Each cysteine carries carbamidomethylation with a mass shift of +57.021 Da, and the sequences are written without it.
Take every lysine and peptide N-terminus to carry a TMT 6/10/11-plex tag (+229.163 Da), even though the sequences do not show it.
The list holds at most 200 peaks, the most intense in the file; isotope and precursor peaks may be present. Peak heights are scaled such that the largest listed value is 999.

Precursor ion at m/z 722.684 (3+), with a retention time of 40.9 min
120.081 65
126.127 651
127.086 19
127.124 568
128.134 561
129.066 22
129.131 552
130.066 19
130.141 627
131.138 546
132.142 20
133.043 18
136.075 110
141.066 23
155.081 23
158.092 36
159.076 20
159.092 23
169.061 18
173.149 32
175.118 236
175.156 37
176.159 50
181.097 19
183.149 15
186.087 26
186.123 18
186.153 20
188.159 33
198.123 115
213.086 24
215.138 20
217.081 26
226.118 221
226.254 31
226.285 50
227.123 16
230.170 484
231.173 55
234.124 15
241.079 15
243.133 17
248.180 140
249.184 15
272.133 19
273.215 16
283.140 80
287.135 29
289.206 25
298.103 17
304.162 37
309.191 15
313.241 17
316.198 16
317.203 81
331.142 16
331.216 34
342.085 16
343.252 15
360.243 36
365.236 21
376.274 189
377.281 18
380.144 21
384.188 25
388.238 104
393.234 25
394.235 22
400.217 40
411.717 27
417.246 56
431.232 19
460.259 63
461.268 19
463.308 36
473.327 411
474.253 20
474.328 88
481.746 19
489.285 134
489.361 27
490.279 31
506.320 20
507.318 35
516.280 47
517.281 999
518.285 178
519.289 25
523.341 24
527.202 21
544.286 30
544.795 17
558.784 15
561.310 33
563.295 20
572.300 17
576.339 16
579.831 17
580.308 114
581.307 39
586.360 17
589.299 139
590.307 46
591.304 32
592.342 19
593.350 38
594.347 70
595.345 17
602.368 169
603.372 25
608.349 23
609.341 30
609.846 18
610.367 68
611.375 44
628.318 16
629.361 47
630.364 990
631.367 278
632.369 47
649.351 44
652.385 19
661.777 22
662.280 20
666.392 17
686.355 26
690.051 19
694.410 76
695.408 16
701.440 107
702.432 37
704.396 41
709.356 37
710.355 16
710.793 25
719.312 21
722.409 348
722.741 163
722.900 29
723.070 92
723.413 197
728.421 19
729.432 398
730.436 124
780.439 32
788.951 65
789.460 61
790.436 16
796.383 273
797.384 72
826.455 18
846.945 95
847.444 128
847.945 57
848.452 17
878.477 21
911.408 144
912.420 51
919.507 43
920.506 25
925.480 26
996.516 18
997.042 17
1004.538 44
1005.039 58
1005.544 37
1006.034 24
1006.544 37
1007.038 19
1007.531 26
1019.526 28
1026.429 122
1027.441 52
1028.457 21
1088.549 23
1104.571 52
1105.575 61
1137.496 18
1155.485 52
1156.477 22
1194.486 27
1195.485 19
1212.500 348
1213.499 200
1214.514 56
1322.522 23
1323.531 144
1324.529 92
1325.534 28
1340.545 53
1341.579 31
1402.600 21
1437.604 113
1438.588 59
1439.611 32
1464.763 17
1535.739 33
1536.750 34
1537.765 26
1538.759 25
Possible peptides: {"SAELVPQGEDDSEYLER": 0.99}
Mods: only the fixed ones
Formula: C89[13C]4H145N22[15N]O36
Matched intensity: 66%
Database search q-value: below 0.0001
Source protein: Endonuclease 8-like 2 (NEIL2, Q969S2)
Location: 104-120
Measured neutral mass: 2165.030 Da
Residues whose order the peaks leave open: none
Labelled peaks: 517.281 -> b3, 630.364 -> b4, 126.127 -> tag reporter, 130.141 -> tag reporter, 127.124 -> tag reporter, 128.134 -> tag reporter, 129.131 -> tag reporter, 131.138 -> tag reporter, 230.170 -> cleaved tag, 729.432 -> b5, 1212.500 -> y10, 631.367 -> b4 iso1, 796.383 -> y6, 175.118 -> y1, 226.118 -> int. PQ, 1213.499 -> y10 iso1, 518.285 -> b3 iso1, 602.368 -> a4, 1323.531 -> y11-NH3, 911.408 -> y7, 489.285 -> a3, 730.436 -> b5 iso1, 1026.429 -> y8, 198.123 -> int. PQ-CO, 580.308 -> y4, 1437.604 -> y12, 136.075 -> immonium Y, 701.440 -> a5, 388.238 -> b2, 1324.529 -> y11-NH3 iso1, 317.203 -> b1, 283.140 -> int. PQG, 797.384 -> y6 iso1, 417.246 -> y3, 231.173 -> cleaved tag iso1, 1340.545 -> y11, 1027.441 -> y8 iso1, 1155.485 -> y9, 632.369 -> b4 iso2, 400.217 -> y3-NH3, 581.307 -> y4 iso1, 709.356 -> y5, 304.162 -> y2, 158.092 -> y1-NH3, 360.243 -> a2, 287.135 -> y2-NH3, 1325.534 -> y11-NH3 iso2, 1194.486 -> y10-H2O, 186.087 -> int. QG, 217.081 -> int. SE, 603.372 -> a4 iso1, 519.289 -> b3 iso2, 710.793 -> y12-NH3++, 289.206 -> a1, 661.777 -> y11-H2O++, 380.144 -> int. SEY, 719.312 -> y12++, 662.280 -> y11-H2O++ iso1, 132.142 -> tag reporter iso1, 215.138 -> int. EL-CO, 1195.485 -> y10-H2O iso1, 243.133 -> int. EL, 710.355 -> y5 iso1, 227.123 -> int. PQ iso1

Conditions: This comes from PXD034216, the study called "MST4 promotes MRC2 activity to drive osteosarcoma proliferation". The sample material stems from Homo sapiens. The sample: strain: SaOS-2; material: osteosarcoma cells; tmt mix: MST4 overexpression and empty vector control, three replicates each. Proteolysis: trypsin. The instrument in this experiment was Orbitrap Fusion; ions were fragmented by HCD.